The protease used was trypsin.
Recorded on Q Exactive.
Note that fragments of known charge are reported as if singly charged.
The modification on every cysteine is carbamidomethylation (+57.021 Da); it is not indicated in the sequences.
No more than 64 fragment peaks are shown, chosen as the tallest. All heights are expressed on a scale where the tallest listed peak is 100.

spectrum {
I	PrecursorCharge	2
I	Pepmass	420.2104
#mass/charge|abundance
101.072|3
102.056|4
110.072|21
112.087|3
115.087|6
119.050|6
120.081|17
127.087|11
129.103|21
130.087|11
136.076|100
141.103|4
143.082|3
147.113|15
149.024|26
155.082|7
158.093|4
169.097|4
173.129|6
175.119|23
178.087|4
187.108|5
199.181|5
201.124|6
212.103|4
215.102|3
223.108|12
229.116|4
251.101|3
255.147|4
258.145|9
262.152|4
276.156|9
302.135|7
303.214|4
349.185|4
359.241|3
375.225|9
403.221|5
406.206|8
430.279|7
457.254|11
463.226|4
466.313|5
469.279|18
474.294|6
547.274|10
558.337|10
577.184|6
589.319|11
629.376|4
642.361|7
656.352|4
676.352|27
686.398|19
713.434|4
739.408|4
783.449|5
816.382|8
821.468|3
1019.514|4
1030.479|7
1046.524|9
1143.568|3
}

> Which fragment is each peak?
147.113 is y1; 276.156 is y2; 375.225 is y3; 474.294 is y4; 589.319 is y5; 676.352 is y6; 251.101 is b2; 129.103 is y1-H2O; 130.087 is y1-NH3; 258.145 is y2-H2O; 223.108 is a2; 302.135 is internal-SDV; 102.056 is imm. E; 136.076 is imm. Y

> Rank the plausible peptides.
1. YSDVVEK (very strong, 99%)

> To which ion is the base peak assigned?
For m/z 136.076, the assignment is imm. Y: the immonium ion of tyrosine.

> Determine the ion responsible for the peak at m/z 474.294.
m/z 474.294 is labelled y4, which refers to the last 4 residues (VVEK), charge 1+.

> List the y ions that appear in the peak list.
y1, y2, y3, y4, y5 and y6.

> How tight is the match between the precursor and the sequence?
Expected m/z 420.2109; deviation -1.2 ppm.